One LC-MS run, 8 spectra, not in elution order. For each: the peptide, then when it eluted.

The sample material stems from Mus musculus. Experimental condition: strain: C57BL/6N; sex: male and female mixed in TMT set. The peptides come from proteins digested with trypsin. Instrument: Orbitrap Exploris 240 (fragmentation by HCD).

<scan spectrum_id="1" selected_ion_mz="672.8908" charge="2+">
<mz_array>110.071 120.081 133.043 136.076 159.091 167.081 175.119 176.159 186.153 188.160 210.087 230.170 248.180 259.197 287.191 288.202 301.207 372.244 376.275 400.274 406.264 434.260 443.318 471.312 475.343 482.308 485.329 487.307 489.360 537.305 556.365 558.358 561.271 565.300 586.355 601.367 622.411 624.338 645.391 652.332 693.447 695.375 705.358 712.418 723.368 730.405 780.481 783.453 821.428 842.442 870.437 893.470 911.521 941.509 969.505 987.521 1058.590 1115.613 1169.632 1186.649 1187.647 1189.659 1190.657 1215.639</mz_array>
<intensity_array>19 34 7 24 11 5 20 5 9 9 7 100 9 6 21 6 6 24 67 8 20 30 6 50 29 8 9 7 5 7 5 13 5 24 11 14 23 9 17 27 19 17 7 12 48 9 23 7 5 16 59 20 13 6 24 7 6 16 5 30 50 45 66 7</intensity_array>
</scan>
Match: [TMT6plex]-GFMSAFVK[TMT6plex] (0.99)
Peak annotations: 230.170 -> tag ion, 376.275 -> y(1), 870.437 -> b(6), 723.368 -> b(5), 120.081 -> F immonium, 434.260 -> b(2), 475.343 -> y(2), 652.332 -> b(4), 969.505 -> b(7), 565.300 -> b(3), 780.481 -> y(5), 622.411 -> y(3), 287.191 -> b(1), 406.264 -> a(2), 693.447 -> y(4), 695.375 -> a(5), 842.442 -> a(6), 911.521 -> y(6), 624.338 -> a(4), 537.305 -> a(3), 705.358 -> b(5)-H2O, 941.509 -> a(7), 1058.590 -> y(7), 259.197 -> a(1)
RT (min): 61.3

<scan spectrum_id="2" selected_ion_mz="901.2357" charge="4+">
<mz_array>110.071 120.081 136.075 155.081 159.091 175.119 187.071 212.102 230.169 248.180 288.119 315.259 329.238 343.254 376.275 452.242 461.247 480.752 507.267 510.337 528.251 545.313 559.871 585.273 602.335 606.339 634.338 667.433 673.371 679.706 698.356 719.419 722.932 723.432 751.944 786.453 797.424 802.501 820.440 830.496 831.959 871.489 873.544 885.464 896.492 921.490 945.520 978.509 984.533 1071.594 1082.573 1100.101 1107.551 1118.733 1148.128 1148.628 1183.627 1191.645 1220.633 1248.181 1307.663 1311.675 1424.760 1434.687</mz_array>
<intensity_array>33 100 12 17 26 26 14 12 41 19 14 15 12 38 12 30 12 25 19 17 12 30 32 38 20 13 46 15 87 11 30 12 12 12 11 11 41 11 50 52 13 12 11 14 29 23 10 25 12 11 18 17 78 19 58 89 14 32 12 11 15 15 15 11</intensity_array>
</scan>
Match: [TMT6plex]-VTN[Deamidated]GAFTGEISPGMIK[TMT6plex]DLGATWVVLGHSER (0.98)
Peak annotations: 120.081 -> F immonium, 1148.628 -> y(19) 2+ isotope, 673.371 -> b(5), 1107.551 -> b(9), 1148.128 -> y(19) 2+, 820.440 -> b(6), 230.169 -> tag ion, 797.424 -> y(7), 585.273 -> y(5), 110.071 -> H immonium, 1191.645 -> y(20) 2+, 698.356 -> y(6), 545.313 -> b(3), 896.492 -> y(8), 159.091 -> W immonium, 175.119 -> y(1), 978.509 -> b(8), 921.490 -> b(7), 602.335 -> b(4), 1082.573 -> y(9), 155.081 -> PG internal, 1424.760 -> y(13), 1307.663 -> b(11), 1311.675 -> y(12), 288.119 -> TGE internal, 1183.627 -> y(10), 187.071 -> GE internal, 871.489 -> PGMIK[TMT6plex]D internal, 1220.633 -> b(10), 528.251 -> y(4), 329.238 -> b(1), 1248.181 -> y(21) 2+
RT (min): 77.5

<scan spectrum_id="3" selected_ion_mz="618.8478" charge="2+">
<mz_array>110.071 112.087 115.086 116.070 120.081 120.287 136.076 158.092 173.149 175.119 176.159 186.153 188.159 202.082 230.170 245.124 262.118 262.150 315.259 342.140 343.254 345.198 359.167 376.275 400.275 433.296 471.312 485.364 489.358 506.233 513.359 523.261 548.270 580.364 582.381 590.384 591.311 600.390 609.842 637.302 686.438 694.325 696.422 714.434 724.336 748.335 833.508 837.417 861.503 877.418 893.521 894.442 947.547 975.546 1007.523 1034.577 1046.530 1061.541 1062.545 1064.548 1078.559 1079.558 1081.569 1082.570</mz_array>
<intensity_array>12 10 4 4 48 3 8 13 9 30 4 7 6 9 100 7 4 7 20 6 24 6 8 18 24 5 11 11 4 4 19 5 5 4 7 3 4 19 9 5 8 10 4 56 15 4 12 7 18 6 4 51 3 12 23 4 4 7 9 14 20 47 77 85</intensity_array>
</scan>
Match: [TMT6plex]-LGLSNFNSR (0.99)
Peak annotations: 230.170 -> tag ion, 714.434 -> b(5), 894.442 -> y(8), 120.081 -> F immonium, 175.119 -> y(1), 343.254 -> b(1), 400.275 -> b(2), 315.259 -> a(1), 600.390 -> b(4), 513.359 -> b(3), 861.503 -> b(6), 724.336 -> y(6), 158.092 -> y(1)-NH3, 975.546 -> b(7), 833.508 -> a(6), 485.364 -> a(3), 112.087 -> R-NH3 immonium, 202.082 -> SN internal, 609.842 -> parent-H2O 2+, 359.167 -> y(3)-NH3, 686.438 -> a(5), 245.124 -> y(2)-NH3, 837.417 -> y(7), 582.381 -> b(4)-H2O, 262.150 -> y(2), 877.418 -> y(8)-NH3, 523.261 -> y(4), 637.302 -> y(5), 262.118 -> NF internal, 696.422 -> b(5)-H2O, 506.233 -> y(4)-NH3, 947.547 -> a(7)
RT (min): 44.0

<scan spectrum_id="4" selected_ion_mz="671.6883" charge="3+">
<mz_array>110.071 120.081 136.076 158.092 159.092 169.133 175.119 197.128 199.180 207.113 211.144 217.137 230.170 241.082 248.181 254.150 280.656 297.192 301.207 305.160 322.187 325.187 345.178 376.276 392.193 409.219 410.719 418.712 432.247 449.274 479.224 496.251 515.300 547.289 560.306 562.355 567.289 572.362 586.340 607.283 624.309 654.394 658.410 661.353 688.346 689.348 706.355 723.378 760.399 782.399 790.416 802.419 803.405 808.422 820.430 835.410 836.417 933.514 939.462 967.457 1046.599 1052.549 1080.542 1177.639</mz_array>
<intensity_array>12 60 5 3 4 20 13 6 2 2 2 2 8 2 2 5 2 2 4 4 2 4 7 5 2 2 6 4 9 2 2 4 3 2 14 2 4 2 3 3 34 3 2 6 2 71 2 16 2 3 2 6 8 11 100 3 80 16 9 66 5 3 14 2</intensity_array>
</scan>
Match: [TMT6plex]-AMQEFMILPVGASSFR (0.99)
Peak annotations: 820.430 -> y(8), 836.417 -> b(5), 689.348 -> b(4), 967.457 -> b(6), 120.081 -> F immonium, 624.309 -> y(6), 169.133 -> PV-CO internal, 933.514 -> y(9), 723.378 -> y(7), 560.306 -> b(3), 1080.542 -> b(7), 175.119 -> y(1), 808.422 -> a(5), 939.462 -> a(6), 432.247 -> b(2), 230.170 -> tag ion, 803.405 -> y(8)-NH3, 197.128 -> PV internal, 661.353 -> a(4), 410.719 -> y(8) 2+, 802.419 -> y(8)-H2O, 254.150 -> PVG internal, 1046.599 -> y(10), 496.251 -> y(4), 325.187 -> PVGA internal, 301.207 -> b(1), 305.160 -> y(2)-NH3, 567.289 -> y(5), 607.283 -> y(6)-NH3, 1052.549 -> a(7), 782.399 -> y(14)-H2O 2+, 158.092 -> y(1)-NH3, 392.193 -> y(3)-NH3, 1177.639 -> y(11), 211.144 -> LP internal, 409.219 -> y(3), 322.187 -> y(2), 479.224 -> y(4)-NH3, 706.355 -> y(7)-NH3
RT (min): 73.9

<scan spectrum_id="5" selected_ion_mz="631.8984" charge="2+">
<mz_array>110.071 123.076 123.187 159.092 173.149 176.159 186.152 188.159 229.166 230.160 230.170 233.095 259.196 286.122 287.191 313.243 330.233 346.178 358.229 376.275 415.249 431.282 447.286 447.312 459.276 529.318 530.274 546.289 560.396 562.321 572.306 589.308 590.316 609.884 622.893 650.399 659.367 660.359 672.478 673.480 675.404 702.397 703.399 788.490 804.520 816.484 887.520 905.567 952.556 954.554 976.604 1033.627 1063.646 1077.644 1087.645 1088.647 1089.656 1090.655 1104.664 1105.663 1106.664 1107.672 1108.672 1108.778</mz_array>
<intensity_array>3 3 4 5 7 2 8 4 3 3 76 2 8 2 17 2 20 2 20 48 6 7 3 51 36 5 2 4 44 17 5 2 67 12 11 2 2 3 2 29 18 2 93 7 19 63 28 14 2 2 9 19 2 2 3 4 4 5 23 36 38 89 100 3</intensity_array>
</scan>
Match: [TMT6plex]-GATMLLAK[TMT6plex] (0.99)
Peak annotations: 703.399 -> b(5), 230.170 -> tag ion, 590.316 -> b(4), 816.484 -> b(6), 447.312 -> y(2), 376.275 -> y(1), 560.396 -> y(3), 459.276 -> b(3), 673.480 -> y(4), 887.520 -> b(7), 358.229 -> b(2), 330.233 -> a(2), 804.520 -> y(5), 675.404 -> a(5), 562.321 -> a(4), 287.191 -> b(1), 905.567 -> y(6), 622.893 -> parent-H2O 2+, 976.604 -> y(7), 259.196 -> a(1), 788.490 -> a(6), 431.282 -> a(3), 572.306 -> b(4)-H2O, 346.178 -> TML internal, 233.095 -> TM internal
RT (min): 48.8

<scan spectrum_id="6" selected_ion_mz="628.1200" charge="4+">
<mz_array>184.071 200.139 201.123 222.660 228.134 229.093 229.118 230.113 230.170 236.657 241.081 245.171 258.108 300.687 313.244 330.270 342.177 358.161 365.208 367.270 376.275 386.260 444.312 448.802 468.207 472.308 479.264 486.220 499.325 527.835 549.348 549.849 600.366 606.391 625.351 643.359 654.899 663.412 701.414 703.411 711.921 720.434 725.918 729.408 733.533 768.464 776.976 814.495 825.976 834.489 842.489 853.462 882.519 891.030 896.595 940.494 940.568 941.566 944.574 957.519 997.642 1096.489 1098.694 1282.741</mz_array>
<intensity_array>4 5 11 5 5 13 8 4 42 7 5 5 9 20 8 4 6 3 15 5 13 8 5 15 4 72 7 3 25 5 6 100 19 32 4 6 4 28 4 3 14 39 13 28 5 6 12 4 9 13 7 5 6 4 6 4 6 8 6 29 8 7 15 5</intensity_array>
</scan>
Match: NK[TMT6plex]QELDINNITTYK[TMT6plex]K[TMT6plex] (0.99)
Peak annotations: 549.849 -> y(5) 2+, 472.308 -> b(2), 230.170 -> tag ion, 720.434 -> y(8) 2+, 606.391 -> y(6) 2+, 957.519 -> b(6), 729.408 -> b(4), 663.412 -> y(7) 2+, 499.325 -> y(4) 2+, 300.687 -> b(3) 2+, 600.366 -> b(3), 365.208 -> b(4) 2+, 448.802 -> y(3) 2+, 1098.694 -> y(5), 711.921 -> y(8)-NH3 2+, 834.489 -> y(10) 2+, 229.093 -> NN internal, 376.275 -> y(1), 776.976 -> y(9) 2+, 201.123 -> LD-CO internal, 825.976 -> y(10)-NH3 2+, 258.108 -> QE internal, 229.118 -> LD internal, 997.642 -> y(4), 479.264 -> b(6) 2+, 236.657 -> b(2) 2+, 842.489 -> b(5), 342.177 -> INN internal, 768.464 -> y(9)-NH3 2+, 896.595 -> y(3), 882.519 -> y(11)-NH3 2+, 200.139 -> IN-CO internal, 367.270 -> y(2) 2+, 228.134 -> IN internal, 733.533 -> y(2), 444.312 -> a(2), 814.495 -> a(5), 701.414 -> a(4), 940.494 -> b(6)-NH3, 891.030 -> y(11) 2+, 654.899 -> y(7)-NH3 2+, 230.113 -> QE-CO internal, 486.220 -> QELD internal, 358.161 -> ELD internal
RT (min): 44.9

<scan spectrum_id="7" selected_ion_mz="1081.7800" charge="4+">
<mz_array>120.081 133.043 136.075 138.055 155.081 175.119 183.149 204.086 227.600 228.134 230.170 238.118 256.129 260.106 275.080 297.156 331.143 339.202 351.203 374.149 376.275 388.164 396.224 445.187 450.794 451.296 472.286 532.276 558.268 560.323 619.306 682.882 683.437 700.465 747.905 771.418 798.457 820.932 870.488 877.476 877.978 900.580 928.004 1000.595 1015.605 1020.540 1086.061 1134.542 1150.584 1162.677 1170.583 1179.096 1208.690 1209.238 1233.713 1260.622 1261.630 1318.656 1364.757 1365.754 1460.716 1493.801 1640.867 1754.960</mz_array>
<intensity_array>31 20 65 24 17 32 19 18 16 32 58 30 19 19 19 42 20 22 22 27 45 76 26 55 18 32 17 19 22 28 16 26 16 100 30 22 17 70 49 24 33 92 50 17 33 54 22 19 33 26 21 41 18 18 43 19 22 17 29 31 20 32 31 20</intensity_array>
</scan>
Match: INC[Carbamidomethyl]VAPGTIYSQTAVDNYGEMGQTLFEMAFDSIPAK[TMT6plex]R (0.99)
Peak annotations: 700.465 -> y(4), 900.580 -> y(6), 388.164 -> b(3), 820.932 -> y(12) 2+, 136.075 -> Y immonium, 230.170 -> tag ion, 445.187 -> NC[Carbamidomethyl]VA internal, 1020.540 -> y(16) 2+, 928.004 -> y(14) 2+, 1233.713 -> y(9), 1179.096 -> y(19) 2+, 1015.605 -> y(7), 877.978 -> y(13) 2+ isotope, 1150.584 -> y(18) 2+, 1493.801 -> y(11), 228.134 -> b(2), 175.119 -> y(1), 1640.867 -> y(12), 120.081 -> F immonium, 1365.754 -> y(10) isotope, 238.118 -> PGT-H2O internal, 1364.757 -> y(10), 374.149 -> NC[Carbamidomethyl]V internal, 1162.677 -> y(8), 682.882 -> y(10) 2+, 877.476 -> y(13) 2+, 1086.061 -> y(17) 2+, 558.268 -> b(5), 1170.583 -> y(19)-NH3 2+, 133.043 -> C(cam) immonium, 331.143 -> C[Carbamidomethyl]VA internal, 256.129 -> PGT internal, 260.106 -> C[Carbamidomethyl]V internal, 532.276 -> PGTIY internal, 275.080 -> NC[Carbamidomethyl] internal, 1260.622 -> y(20) 2+, 450.794 -> y(6) 2+, 155.081 -> PG internal, 619.306 -> PGTIYS internal, 683.437 -> y(4)-NH3
RT (min): 89.6

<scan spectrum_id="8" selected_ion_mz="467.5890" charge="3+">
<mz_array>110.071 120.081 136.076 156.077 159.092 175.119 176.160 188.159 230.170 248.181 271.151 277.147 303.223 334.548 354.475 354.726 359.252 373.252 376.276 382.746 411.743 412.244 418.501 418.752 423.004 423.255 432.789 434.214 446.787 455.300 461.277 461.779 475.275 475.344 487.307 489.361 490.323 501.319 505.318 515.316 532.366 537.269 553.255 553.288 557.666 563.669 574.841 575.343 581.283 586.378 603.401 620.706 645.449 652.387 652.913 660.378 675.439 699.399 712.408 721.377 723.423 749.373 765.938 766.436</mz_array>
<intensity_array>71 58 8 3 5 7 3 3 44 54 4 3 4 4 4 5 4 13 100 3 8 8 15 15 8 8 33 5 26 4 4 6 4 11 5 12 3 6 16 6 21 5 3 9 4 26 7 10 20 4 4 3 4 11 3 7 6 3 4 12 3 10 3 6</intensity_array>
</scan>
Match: NRYFPAFEK[TMT6plex] (0.99)
Peak annotations: 376.276 -> y(1), 120.081 -> F immonium, 230.170 -> tag ion, 581.283 -> b(4), 505.318 -> y(2), 721.377 -> a(6), 652.387 -> y(3), 749.373 -> b(6), 553.288 -> a(4), 136.076 -> Y immonium, 434.214 -> b(3), 487.307 -> y(2)-H2O, 475.275 -> y(6)-H2O 2+, 359.252 -> y(1)-NH3, 271.151 -> b(2), 723.423 -> y(4)
RT (min): 43.4